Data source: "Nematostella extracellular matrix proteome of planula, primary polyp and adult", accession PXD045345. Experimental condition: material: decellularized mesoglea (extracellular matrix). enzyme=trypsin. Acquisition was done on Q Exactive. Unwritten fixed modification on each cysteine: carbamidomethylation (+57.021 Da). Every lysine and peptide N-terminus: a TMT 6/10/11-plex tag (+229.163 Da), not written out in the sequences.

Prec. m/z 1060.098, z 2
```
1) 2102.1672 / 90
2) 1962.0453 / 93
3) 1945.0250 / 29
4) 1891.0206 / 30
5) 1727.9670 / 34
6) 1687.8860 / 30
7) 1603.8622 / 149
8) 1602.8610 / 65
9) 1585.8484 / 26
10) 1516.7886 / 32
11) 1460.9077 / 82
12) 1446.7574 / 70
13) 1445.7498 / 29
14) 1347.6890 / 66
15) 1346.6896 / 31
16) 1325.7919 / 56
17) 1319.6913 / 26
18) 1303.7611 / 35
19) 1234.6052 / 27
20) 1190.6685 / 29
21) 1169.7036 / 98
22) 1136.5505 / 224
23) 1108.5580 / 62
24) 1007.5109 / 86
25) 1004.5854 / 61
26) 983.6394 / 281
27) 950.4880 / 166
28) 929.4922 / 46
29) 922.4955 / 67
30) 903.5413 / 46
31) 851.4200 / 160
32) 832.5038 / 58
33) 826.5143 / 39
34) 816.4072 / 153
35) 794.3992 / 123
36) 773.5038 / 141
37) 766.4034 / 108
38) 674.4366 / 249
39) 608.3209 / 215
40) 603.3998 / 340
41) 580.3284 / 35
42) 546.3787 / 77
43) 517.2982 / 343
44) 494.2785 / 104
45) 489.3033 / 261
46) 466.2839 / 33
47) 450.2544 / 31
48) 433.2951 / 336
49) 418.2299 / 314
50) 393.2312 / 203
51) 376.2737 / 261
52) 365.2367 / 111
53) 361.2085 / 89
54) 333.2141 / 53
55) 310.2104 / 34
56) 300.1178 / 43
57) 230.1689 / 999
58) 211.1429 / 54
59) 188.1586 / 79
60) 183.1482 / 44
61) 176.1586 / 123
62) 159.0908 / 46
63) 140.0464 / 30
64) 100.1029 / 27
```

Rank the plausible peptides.
YTNWGVGEPIVAGIGK
Posterior probability: 99%
Lower-ranked matches: none

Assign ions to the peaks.
230.1689	whole tag
603.3998	y(4)
433.2951	y(2)
983.6394	y(8)
376.2737	y(1)
674.4366	y(5)
1136.5505	b(8)
608.3209	b(3)
393.2312	b(1)
950.4880	b(6)
851.4200	b(5)
773.5038	y(6)
794.3992	b(4)
365.2367	a(1)
766.4034	a(4)
494.2785	b(2)
1169.7036	y(10)
1007.5109	b(7)
546.3787	y(3)
922.4955	a(6)
1108.5580	a(8)
1325.7919	y(12)
211.1429	internal-PI
159.0908	imm W
183.1482	internal-PI-CO
580.3284	a(3)
310.2104	internal-PIV
466.2839	a(2)
1516.7886	b(12)
1346.6896	b(10)
1445.7498	b(11)

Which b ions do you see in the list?
b1, b2, b3, b4, b5, b6, b7, b8, b10, b11 and b12.

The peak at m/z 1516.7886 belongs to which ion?
The ion observed at m/z 1516.7886 is b(12). It represents the first 12 residues (YTNWGVGEPIVA), charge 1+.

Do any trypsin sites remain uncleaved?
No site was missed.